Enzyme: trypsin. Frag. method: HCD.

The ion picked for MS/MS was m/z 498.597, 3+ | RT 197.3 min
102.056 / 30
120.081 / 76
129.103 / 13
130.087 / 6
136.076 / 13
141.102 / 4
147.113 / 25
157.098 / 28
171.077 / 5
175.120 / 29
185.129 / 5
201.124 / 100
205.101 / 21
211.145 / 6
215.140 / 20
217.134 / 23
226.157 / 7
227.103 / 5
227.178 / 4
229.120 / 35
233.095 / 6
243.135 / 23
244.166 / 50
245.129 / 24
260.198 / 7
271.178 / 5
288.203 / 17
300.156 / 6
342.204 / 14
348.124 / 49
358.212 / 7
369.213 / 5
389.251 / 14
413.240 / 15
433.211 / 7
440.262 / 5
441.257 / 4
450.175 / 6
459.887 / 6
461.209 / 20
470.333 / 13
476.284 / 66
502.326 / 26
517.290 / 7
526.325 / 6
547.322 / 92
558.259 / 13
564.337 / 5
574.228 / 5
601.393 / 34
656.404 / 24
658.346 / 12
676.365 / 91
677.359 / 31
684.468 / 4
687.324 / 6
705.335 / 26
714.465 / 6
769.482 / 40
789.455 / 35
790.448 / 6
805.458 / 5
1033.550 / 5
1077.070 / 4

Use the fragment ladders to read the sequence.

The precursor, m/z 498.597 with charge state 3+, has neutral mass 1492.769 Da.

y series, C-terminal residue first, counted from water plus a proton (19.018):
y1 175.120: +156.102 = R
y2 288.203: +113.083 = L/I
y3 389.251: +101.048 = T
y4 476.284: +87.033 = S
y5 547.322: +71.038 = A
y6 676.365: +129.043 = E
y7 789.455: +113.090 = L/I
MH+ minus the last y ion: 704.32 = a gap, left open

Start at 1.007 (a proton) and follow the b series from the N-terminus:
b2 233.095: +232.088 = maybe M + T; order not shown
b3 348.124: +115.029 = D
b4 461.209: +113.085 = L/I
b5 558.259: +97.050 = P
b6 705.335: +147.076 = F

What the steps support is [gap 232.088]DLPFLEASTLR; they leave the rest open. Mass does not tell L from I, so L stands for either.

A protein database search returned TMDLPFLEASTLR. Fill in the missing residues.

TM accounts for the 232.088 gap (calc. 232.088).
Total: 1492.760 Da calculated, 1492.769 Da from the precursor.

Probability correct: 0.99
Labelled peaks: 102.056 immonium E, 120.081 immonium F, 175.120 y1, 201.124 internal DL-CO, 205.101 a2, 211.145 internal LP, 215.140 internal TL, 217.134 internal PF-CO, 229.120 internal DL, 233.095 b2, 243.135 internal LE, 245.129 internal PF, 271.178 y2-NH3, 288.203 y2, 348.124 b3, 358.212 internal LPF, 389.251 y3, 433.211 a4, 461.209 b4, 476.284 y4, 517.290 y9²⁺, 547.322 y5, 558.259 b5, 658.346 y6-H2O, 676.365 y6, 687.324 b6-H2O, 705.335 b6, 789.455 y7